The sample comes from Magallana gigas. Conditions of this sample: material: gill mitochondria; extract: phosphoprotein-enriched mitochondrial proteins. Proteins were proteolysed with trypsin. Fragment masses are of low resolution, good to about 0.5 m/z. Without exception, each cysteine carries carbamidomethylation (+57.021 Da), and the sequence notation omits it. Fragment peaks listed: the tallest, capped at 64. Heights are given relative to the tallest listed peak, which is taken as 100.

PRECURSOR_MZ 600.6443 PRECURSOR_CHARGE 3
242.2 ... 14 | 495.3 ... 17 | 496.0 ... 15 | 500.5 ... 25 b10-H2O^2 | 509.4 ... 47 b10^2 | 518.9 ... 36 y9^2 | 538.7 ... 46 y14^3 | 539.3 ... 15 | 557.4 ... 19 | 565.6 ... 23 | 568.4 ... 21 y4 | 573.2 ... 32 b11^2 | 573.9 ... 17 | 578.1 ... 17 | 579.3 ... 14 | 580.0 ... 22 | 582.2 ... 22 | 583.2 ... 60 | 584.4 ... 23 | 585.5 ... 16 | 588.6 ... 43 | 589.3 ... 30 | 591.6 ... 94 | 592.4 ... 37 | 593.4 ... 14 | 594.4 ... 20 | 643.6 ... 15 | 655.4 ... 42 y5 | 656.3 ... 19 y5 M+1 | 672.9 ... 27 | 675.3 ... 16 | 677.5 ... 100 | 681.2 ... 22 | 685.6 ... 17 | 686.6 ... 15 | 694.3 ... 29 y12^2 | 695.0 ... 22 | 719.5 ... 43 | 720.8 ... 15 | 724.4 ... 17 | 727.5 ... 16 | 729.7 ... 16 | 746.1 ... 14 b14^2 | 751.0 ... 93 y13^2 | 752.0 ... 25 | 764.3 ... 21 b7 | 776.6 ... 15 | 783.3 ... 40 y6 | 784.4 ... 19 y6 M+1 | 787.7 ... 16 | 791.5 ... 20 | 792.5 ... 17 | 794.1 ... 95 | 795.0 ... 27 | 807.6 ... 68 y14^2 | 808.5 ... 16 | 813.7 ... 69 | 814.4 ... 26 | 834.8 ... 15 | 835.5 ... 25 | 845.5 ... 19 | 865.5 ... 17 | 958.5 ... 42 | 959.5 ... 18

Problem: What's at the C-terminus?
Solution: That is lysine (K).

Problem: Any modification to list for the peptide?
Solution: No, none to report.

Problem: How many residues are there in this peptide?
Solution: 16 residues long.

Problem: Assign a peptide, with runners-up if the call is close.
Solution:
#1 ADILTHLPGVQSEEYK 99%

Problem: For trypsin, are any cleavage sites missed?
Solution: There are none.